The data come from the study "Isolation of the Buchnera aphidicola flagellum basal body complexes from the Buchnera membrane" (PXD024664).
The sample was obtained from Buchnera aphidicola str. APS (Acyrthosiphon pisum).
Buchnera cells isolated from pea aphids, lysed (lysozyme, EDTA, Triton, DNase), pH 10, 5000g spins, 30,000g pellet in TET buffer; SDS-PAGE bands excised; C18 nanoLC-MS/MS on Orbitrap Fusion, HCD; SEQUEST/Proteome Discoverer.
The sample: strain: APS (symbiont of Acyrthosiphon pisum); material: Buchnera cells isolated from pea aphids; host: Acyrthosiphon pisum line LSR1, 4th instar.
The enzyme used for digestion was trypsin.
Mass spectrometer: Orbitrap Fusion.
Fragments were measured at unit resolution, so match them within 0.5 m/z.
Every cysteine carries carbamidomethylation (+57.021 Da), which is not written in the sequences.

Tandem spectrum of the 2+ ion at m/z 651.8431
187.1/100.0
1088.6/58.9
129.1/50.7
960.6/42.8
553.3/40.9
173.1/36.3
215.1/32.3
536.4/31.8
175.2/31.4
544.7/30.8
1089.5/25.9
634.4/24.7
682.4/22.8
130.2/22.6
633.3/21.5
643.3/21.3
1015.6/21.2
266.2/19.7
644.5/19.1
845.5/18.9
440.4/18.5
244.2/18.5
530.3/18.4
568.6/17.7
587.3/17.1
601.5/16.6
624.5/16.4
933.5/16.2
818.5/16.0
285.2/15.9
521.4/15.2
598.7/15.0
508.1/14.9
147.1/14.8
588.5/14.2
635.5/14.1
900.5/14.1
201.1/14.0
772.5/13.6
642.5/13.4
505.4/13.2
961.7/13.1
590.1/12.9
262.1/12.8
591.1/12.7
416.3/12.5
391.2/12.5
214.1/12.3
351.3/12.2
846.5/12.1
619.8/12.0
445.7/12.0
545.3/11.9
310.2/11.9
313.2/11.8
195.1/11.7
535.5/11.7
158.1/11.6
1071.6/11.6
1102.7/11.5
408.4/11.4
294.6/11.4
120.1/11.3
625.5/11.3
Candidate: TIQDYELHKR (almost certain)
Modifications: none
Chemical formula: C57H91N17O18
Protein match: Chaperone SurA (surA, P57240)
Order taken from the database: H8-K9
Peak annotations: 175.2 y1 +R; 440.4 y3 +HK; 553.3 y4 +L; 682.4 y5 +E; 845.5 y6 +Y; 960.6 y7 +D; 1088.6 y8 +Q; 544.7 y8 2+; 601.5 y9 2+ +I; 215.1 b2 +TI; 158.1 y1-NH3; 285.2 y2-H2O; 536.4 y4-NH3; 187.1 a2; 846.5 y6 M+1; 961.7 y7 M+1; 1089.5 y8 M+1